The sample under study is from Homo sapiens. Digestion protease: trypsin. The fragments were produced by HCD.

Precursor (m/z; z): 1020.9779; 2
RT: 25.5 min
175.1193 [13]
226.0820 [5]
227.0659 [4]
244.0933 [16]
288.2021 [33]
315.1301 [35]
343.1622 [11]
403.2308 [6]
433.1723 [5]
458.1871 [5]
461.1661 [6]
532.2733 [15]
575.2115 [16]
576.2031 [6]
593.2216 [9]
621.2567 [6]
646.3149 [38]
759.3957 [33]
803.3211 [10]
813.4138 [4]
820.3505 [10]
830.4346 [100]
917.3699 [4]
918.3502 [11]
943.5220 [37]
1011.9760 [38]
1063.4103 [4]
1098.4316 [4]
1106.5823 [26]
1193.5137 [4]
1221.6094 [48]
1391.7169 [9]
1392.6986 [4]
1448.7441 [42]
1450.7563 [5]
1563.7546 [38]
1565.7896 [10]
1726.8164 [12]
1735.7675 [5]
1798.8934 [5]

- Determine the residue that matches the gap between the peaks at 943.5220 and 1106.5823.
  Taking the difference yields 163.0603, in agreement with tyrosine (Y), residue mass 163.0633.

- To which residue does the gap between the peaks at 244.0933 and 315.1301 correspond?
  Measured gap 71.0368 versus residue mass 71.0371: a match to alanine (A).

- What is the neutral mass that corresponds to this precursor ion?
  2039.941 Da, from (m/z − 1.00728) × 2.

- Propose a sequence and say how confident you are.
  QDAYDGK(ac)DYIALNEDLR, 0.99

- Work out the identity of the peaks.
  y(1) = 175.1193, b(2)-H2O = 226.0820, b(2)-NH3 = 227.0659, b(2) = 244.0933, y(2) = 288.2021, b(3) = 315.1301, int. DGK(ac) = 343.1622, y(3) = 403.2308, int. DGK(ac)D = 458.1871, b(4)-NH3 = 461.1661, y(4) = 532.2733, b(5)-H2O = 575.2115, b(5) = 593.2216, y(5) = 646.3149, y(6) = 759.3957, b(7)-NH3 = 803.3211, y(7)-NH3 = 813.4138, b(7) = 820.3505, y(7) = 830.4346, b(8)-H2O = 917.3699, b(8)-NH3 = 918.3502, y(8) = 943.5220, precursor-H2O^2 = 1011.9760, b(9) = 1098.4316, y(9) = 1106.5823, b(10)-H2O = 1193.5137, y(10) = 1221.6094, y(11) = 1391.7169, y(12) = 1448.7441, y(13) = 1563.7546, y(14) = 1726.8164

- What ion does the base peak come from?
  The identity of the m/z 830.4346 peak is y(7): the last 7 residues (ALNEDLR), charge 1+.